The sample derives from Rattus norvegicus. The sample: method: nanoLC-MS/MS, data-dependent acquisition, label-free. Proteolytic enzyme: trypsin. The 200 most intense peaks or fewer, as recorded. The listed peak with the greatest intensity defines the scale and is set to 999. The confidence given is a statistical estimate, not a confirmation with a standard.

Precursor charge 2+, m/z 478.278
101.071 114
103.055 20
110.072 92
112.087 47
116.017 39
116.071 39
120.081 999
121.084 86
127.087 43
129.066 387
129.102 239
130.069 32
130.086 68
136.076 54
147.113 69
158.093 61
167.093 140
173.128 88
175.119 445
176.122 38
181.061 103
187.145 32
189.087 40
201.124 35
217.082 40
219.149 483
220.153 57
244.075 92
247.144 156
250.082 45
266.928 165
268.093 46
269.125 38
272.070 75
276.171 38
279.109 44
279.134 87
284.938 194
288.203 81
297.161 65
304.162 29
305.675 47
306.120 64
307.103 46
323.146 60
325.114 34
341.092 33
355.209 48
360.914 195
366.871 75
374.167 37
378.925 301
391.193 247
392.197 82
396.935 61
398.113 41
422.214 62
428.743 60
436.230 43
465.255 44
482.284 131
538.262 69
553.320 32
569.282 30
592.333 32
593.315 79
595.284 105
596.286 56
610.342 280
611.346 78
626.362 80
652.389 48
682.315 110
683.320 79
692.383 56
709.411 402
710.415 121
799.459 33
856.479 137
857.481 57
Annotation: 175.119 [y1], 288.203 [y2], 482.284 [y3], 610.342 [y4], 305.675 [y4++], 709.411 [y5], 355.209 [y5++], 856.479 [y6], 428.743 [y6++], 247.144 [b2], 158.093 [y1-NH3], 465.255 [y3-NH3], 592.333 [y4-H2O], 593.315 [y4-NH3], 297.161 [y4-NH3++], 692.383 [y5-NH3], 219.149 [a2], 323.146 [QH(+57.02) internal], 422.214 [VQH(+57.02) internal], 436.230 [QH(+57.02)I internal], 569.282 [FVQH(+57.02) internal], 101.071 [imm. Q], 110.072 [imm. H], 112.087 [imm. R-NH3], 120.081 [imm. F], 121.084 [imm. F isotope], 176.122 [y1 isotope], 220.153 [a2 isotope], 611.346 [y4 isotope], 710.415 [y5 isotope], 857.481 [y6 isotope]
Sequence: VFVQH(+57.02)IR (fairly confident)
Formula: C44H70N14O10; Bond coverage: 6 of 6; Protein: Alpha-2u globulin (Mup4l4, F7EMS3); Protein's organism: Rattus norvegicus; Precursor neutral mass: 954.541 Da